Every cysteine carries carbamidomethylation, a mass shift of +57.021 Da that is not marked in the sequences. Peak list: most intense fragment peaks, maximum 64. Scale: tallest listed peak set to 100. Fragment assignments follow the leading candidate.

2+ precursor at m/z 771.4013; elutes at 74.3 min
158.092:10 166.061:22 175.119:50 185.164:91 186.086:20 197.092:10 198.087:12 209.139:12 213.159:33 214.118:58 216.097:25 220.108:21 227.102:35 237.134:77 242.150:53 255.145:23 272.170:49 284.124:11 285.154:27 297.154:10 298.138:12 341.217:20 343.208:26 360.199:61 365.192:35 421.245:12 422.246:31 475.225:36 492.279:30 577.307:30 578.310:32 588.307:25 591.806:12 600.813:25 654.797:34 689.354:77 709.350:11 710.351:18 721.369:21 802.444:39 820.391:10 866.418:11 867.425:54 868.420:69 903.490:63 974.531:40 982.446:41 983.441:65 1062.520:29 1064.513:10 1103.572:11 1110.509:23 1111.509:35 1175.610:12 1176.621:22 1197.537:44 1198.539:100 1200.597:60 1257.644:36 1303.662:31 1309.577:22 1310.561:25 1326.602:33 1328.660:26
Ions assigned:
* 689.354 = y6
* 903.490 = y8
* 360.199 = y3
* 214.118 = b2
* 175.119 = y1
* 974.531 = y9
* 802.444 = y7
* 1257.644 = y12
* 475.225 = y4
* 285.154 = b3
* 1328.660 = y13
* 600.813 = y11²⁺
* 588.307 = y5
* 298.138 = PEA internal
* 591.806 = y11-H2O²⁺
* 284.124 = GPE internal
* 1103.572 = y10
* 197.092 = b2-NH3
* 158.092 = y1-NH3
Proposed sequence: VNAGPEATLTLDQGR (very strong)
Elemental formula: C64H108N20O24
Explained intensity: 30%
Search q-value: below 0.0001
Source protein: Xanthine dehydrogenase family protein, small/large subunits (SPO0830, Q5LV72)
Protein positions: 707-721
Organism: Ruegeria pomeroyi
Observed mass: 1540.788 Da
Order not fixed by the main ion series: V1-N2, Q13-G14

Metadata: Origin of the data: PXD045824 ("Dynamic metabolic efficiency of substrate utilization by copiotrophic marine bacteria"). Species in the dataset: Alteromonas macleodii and Ruegeria pomeroyi DSS-3. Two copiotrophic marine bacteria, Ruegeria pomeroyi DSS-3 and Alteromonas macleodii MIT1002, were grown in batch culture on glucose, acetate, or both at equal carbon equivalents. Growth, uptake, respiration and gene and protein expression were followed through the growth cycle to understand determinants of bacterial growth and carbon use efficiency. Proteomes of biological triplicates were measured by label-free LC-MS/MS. Recorded for this sample: strain: DSS-3; material: cells; medium: acetate. Proteins were cut into peptides with trypsin. Spectrometer: Orbitrap Fusion.